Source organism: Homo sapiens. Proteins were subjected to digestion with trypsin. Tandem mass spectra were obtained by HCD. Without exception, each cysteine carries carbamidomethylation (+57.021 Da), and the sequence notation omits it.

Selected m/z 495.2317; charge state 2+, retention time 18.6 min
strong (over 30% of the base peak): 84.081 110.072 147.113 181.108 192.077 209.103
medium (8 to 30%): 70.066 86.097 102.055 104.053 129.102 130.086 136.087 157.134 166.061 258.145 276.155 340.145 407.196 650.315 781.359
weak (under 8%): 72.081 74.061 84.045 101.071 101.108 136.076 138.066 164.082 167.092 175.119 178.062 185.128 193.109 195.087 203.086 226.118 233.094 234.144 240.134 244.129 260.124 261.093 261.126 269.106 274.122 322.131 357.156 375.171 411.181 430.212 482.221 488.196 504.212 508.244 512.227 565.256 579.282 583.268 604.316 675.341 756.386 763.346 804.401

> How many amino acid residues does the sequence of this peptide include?
Peptide length = 9 residues.

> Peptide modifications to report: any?
Modifications to report: none.

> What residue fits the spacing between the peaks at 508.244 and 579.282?
A difference of 71.038 is observed; it matches alanine (A), residue mass 71.037.

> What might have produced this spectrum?
AHMAATMEK
Match probability: 99%
Close rivals: none found

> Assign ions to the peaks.
209.103 b2, 110.072 H immonium, 84.081 K-NH3 immonium, 147.113 y1, 181.108 a2, 129.102 y1-H2O, 130.086 y1-NH3, 781.359 y7, 340.145 b3, 102.055 E immonium, 258.145 y2-H2O, 104.053 M immonium, 650.315 y6, 276.155 y2, 407.196 y3, 579.282 y5, 269.106 internal-HM, 508.244 y4, 84.045 E-H2O immonium, 375.171 internal-MAAT, 583.268 b6, 411.181 b4, 322.131 b3-H2O, 565.256 b6-H2O, 482.221 b5, 233.094 internal-TM, 203.086 internal-MA, 74.061 T immonium, 274.122 internal-MAA, 101.108 K immonium, 763.346 y7-H2O, 261.093 internal-ME, 244.129 internal-AAT, 226.118 internal-AAT-H2O

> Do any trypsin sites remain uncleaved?
Missed sites: 0.

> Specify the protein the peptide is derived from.
Transmembrane protein 100 (TMEM100, Q9NV29), residues 15 to 23.

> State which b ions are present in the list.
b2, b3, b4, b5 and b6.

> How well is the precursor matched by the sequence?
The mass error is +1.8 ppm, as the calculated m/z is 495.2308.